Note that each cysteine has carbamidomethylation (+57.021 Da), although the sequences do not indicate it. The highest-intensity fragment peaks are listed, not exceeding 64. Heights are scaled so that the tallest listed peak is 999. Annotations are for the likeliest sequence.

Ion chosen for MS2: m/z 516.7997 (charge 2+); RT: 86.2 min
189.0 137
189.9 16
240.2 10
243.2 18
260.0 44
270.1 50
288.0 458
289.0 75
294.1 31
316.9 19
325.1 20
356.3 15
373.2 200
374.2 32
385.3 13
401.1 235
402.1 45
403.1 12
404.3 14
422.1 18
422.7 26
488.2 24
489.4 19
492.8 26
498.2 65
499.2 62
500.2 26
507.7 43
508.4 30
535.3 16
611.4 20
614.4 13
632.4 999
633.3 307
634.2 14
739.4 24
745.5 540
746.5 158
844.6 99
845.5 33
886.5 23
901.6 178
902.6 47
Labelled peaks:
294.1 → y2
632.4 → y5
745.5 → y6
844.6 → y7
422.7 → y7 2+
901.6 → y8
189.0 → b2
288.0 → b3
401.1 → b4
498.2 → b5
611.4 → b6
739.4 → b7
886.5 → b8
270.1 → b3-H2O
260.0 → a3
373.2 → y6 2+ or a4
507.7 → precursor-H2O 2+
402.1 → b4 M+1
633.3 → y5 M+1
746.5 → y6 M+1
845.5 → y7 M+1
902.6 → y8 M+1
First choice: MGVLPLQFK (99%)
Chemical formula: C49H81N11O11S; Mass error: +1.0 ppm; Share of listed intensity explained: 88%; Bond coverage: 8 of 8; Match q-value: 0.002; From protein: Aconitate hydratase (HNR31_003237, A0A7V9Z9G2); Peptide ends: one end was not made by the enzyme; Stretches of unproven order: none

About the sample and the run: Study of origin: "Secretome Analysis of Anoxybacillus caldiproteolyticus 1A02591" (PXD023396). The material is from Thermaerobacillus caldiproteolyticus. Sample conditions: strain: 1A02591; material: culture supernatant (secretome); medium: casein medium (0.3% casein, 0.2% yeast extract, artificial seawater, pH 7.5); time: 12 h growth at 55°C; extract: TCA/acetone precipitated proteins, trypsin digest; genome: JAEILW000000000. For digestion, trypsin was used. The fragmentation method was CID, and the measurements were made on LTQ Orbitrap Elite. MS2 resolution: low (0.5 m/z tolerance).